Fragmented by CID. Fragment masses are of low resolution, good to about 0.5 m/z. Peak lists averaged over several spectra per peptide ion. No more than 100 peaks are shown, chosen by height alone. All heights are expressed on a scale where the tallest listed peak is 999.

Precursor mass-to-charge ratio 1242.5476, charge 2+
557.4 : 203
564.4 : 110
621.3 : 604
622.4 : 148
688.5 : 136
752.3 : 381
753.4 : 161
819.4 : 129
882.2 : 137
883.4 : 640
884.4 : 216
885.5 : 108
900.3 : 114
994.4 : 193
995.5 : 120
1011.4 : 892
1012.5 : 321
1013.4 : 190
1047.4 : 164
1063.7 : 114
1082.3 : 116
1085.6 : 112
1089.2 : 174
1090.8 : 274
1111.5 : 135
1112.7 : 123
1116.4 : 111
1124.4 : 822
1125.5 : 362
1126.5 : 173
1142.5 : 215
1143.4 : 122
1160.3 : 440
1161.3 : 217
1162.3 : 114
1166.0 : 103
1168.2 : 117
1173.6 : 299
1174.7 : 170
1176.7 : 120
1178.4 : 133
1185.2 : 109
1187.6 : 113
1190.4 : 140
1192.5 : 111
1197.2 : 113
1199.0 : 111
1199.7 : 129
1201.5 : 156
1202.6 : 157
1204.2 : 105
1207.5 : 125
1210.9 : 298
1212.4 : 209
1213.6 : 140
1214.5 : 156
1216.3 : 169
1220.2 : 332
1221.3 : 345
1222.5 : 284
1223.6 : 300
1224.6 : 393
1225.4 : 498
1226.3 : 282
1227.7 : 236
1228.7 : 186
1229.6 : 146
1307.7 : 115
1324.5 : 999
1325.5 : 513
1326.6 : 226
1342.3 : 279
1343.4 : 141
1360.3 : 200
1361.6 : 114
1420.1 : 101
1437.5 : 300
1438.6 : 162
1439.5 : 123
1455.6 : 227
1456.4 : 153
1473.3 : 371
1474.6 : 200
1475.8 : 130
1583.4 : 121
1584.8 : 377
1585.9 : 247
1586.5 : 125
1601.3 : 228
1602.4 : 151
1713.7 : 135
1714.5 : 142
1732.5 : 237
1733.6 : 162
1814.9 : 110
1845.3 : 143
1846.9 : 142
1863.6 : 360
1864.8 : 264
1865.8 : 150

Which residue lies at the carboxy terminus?
Arginine [R].

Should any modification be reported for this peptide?
Yes, the peptide is modified: oxidation on M18.

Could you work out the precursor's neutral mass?
In daltons, 2483.081, from (m/z − 1.00728) × 2.

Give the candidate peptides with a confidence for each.
FDYEDTEFLSLLQMMGQM(+15.99)NR - 99%

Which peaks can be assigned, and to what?
y5 = 621.3; y5+i = 622.4; y6 = 752.3; y6+i = 753.4; b7-H2O = 882.2; y7 = 883.4; y7+i = 884.4; b7 = 900.3; y8 = 1011.4; y8+i = 1012.5; b8 = 1047.4; y18^2 = 1111.5; y9 = 1124.4; y9+i = 1125.5; b9-H2O = 1142.5; b9-H2O+i = 1143.4; b9 = 1160.3; b9+i = 1161.3; y11 = 1324.5; y11+i = 1325.5; y12 = 1437.5; y12+i = 1438.6; b12-H2O = 1455.6; b12-H2O+i = 1456.4; y13 = 1584.8; y13+i = 1585.9; y14 = 1713.7; y14+i = 1714.5; b14 = 1732.5; b14+i = 1733.6; y15 = 1814.9; b15 = 1863.6

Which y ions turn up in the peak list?
y5, y6, y7, y8, y9, y11, y12, y13, y14, y15 and y18.

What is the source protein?
Cytochrome P450 2A1 (Cyp2a1, P11711), residues 190 to 209.